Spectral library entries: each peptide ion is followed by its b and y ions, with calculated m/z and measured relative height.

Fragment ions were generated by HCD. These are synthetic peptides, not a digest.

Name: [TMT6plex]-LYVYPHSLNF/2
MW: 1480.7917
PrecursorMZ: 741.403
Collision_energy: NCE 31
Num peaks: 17
166.086 1 y1
280.129 6 y2
343.254 7 b1
501.784 36 b6^2
506.318 10 b2
545.300 53 b7^2
601.842 8 b8^2
605.386 41 b3
617.304 3 y5
658.864 26 b9^2
714.357 11 y6
768.449 100 b4
865.502 6 b5
877.420 2 y7
1002.561 13 b6
1089.593 2 b7
1139.552 2 y9

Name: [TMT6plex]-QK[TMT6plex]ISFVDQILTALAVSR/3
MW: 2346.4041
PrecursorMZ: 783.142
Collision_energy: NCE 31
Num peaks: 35
120.081 4 imm(F)
175.119 5 y1
262.151 4 y2
358.247 5 b2^2
361.219 3 y3
414.789 11 b3^2
432.257 8 y4
458.305 16 b4^2
531.839 25 b5^2
545.341 11 y5
581.373 30 b6^2
616.378 16 y6
638.887 100 b7^2
702.916 74 b8^2
717.425 39 y7
759.458 68 b9^2
816.000 38 b10^2
830.509 56 y8
866.524 13 b11^2
902.043 8 b12^2
943.594 20 y9
958.585 6 b13^2
994.103 7 b14^2
995.599 7 y16^2
1043.637 3 b15^2
1062.671 3 b5
1071.652 39 y10
1087.153 4 b16^2
1161.740 2 b6
1186.679 22 y11
1276.767 4 b7
1285.747 8 y12
1404.825 3 b8
1432.816 3 y13
1519.848 5 y14

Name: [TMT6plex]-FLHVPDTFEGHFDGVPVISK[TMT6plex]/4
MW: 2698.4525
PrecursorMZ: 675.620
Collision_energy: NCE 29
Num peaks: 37
288.700 2 y3^2
314.194 50 b3^2
363.729 23 b4^2
376.276 23 y1
377.239 4 b1
386.760 56 y5^2
463.308 100 y2
469.768 3 b6^2
490.323 21 b2
503.928 2 b11^3
576.392 100 y3
591.293 3 b13^3
610.300 20 b14^3
627.382 50 b3
643.323 11 b15^3
658.348 3 b9^2
664.382 1 y10^2
675.460 21 y4
686.859 5 b10^2
726.450 51 b4
755.388 11 b11^2
772.513 96 y5
828.922 4 b12^2
830.948 1 y13^2
881.472 1 y14^2
886.436 8 b13^2
914.946 28 b14^2
928.603 4 y7
938.530 4 b6
964.481 36 b15^2
987.512 10 y16^2
1013.007 1 b16^2
1043.630 4 y8
1062.541 4 b17^2
1190.698 2 y9
1315.688 3 b9
1372.710 3 b10

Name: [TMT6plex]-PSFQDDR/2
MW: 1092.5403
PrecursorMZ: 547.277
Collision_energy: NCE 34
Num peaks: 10
175.119 55 y1
290.146 100 y2
405.173 1 y3
414.255 5 b2
561.323 7 b3
680.300 1 y5
689.382 5 b4
767.332 2 y6
804.409 70 b5
919.436 19 b6

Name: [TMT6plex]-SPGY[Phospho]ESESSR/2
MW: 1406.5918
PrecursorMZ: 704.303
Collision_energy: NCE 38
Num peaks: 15
175.119 53 y1
262.151 15 y2
317.202 100 b1
349.183 35 y3
471.276 5 b3
478.226 7 y4
546.206 12 y9^2
565.258 23 y5
714.306 10 b4
843.349 16 b5
930.381 6 b6
994.351 10 y8
1059.423 20 b7
1091.404 65 y9
1233.487 12 b9

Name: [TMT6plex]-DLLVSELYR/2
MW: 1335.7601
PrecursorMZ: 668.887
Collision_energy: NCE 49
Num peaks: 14
175.119 68 y1
338.182 11 y2
345.197 100 b1
451.266 15 y3
458.281 73 b2
571.365 65 b3
580.309 2 y4
667.341 3 y5
670.434 20 b4
757.466 12 b5
766.409 2 y6
879.493 2 y7
886.508 4 b6
992.578 6 y8

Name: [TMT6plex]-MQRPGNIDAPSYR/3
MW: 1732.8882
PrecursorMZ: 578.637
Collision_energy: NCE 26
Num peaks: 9
175.119 21 y1
323.189 14 b3^2
522.267 7 y4
571.303 100 b8^2
593.304 50 y5
606.821 14 b9^2
698.864 14 b11^2
708.331 7 y6
780.396 14 b12^2

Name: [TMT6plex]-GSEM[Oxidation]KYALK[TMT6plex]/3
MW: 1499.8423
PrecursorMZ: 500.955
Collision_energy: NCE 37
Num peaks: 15
245.184 1 y2^2
287.192 2 b1
374.224 10 b2
376.276 81 y1
389.702 2 b5^2
426.281 3 y5^2
471.234 10 b6^2
489.360 75 y2
503.266 60 b3
506.752 6 b7^2
560.397 100 y3
650.302 23 b4
723.460 39 y4
778.397 5 b5
851.555 2 y5

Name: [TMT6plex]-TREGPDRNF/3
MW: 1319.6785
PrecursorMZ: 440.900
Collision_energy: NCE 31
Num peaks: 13
166.086 24 y1
244.163 24 b2^2
308.684 18 b3^2
324.659 18 y5^2
331.218 12 b1
337.195 18 b4^2
436.230 41 y3
443.235 100 b6^2
521.286 6 b7^2
551.257 24 y4
648.310 41 y5
705.331 41 y6
834.374 12 y7

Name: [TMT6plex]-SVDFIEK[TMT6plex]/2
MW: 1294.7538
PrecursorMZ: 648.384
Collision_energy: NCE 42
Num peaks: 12
317.202 42 b1
376.276 48 y1
416.271 14 b2
505.318 30 y2
531.298 100 b3
618.402 13 y3
678.366 36 b4
765.471 19 y4
791.450 16 b5
880.498 8 y5
920.493 8 b6
979.566 3 y6

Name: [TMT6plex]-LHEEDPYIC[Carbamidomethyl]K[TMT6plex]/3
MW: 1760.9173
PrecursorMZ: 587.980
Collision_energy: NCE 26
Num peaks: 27
240.660 1 b2^2
268.657 8 y2^2
305.182 5 b3^2
325.199 11 y3^2
343.254 1 b1
369.703 6 b4^2
376.276 17 y1
406.731 1 y4^2
427.216 68 b5^2
455.257 40 y5^2
475.743 65 b6^2
480.313 4 b2
512.770 4 y6^2
536.306 100 y2
557.274 55 b7^2
609.356 3 b3
613.816 11 b8^2
649.390 52 y3
693.832 2 b9^2
738.398 7 b4
812.454 11 y4
853.425 49 b5
909.507 17 y5
950.478 3 b6
1024.533 2 y6
1113.541 14 b7
1226.625 3 b8